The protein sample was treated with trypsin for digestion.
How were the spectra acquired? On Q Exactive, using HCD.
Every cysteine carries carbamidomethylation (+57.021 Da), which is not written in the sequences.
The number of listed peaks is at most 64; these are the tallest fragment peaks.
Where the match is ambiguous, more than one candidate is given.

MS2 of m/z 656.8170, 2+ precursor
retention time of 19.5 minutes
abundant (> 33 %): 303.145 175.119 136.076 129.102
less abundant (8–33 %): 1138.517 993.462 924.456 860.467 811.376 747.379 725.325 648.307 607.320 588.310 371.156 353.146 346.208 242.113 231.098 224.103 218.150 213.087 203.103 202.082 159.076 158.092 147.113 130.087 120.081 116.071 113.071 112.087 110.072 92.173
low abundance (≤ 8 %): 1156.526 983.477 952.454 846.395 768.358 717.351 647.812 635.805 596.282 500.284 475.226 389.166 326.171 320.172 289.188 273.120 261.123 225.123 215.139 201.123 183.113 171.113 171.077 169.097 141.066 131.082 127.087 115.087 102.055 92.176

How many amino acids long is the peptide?
It has 14 residues.

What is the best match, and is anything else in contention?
{"ASTELGM(ox)GGFGAAK": "firm"}

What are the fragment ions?
147.11 y1; 218.15 y2; 289.19 y3; 346.21 y4; 607.32 y7; 811.38 y9; 924.46 y10; 159.08 b2; 389.17 b4; 129.10 y1-H2O; 130.09 y1-NH3; 201.12 y2-NH3; 747.38 y9-CH4SO; 860.47 y10-CH4SO; 141.07 b2-H2O; 242.11 b3-H2O; 371.16 b4-H2O; 131.08 a2; 647.81 prec-H2O^2+; 102.06 imm. E; 120.08 imm. F
Likely also present: YRFEELNADR (2+), giving 175.12 y1; 320.17 b2; 475.23 y4; 588.31 y5; 596.28 b4; 717.35 y6; 725.33 b5; 846.40 y7; 952.45 b7; 993.46 y8; 1138.52 b9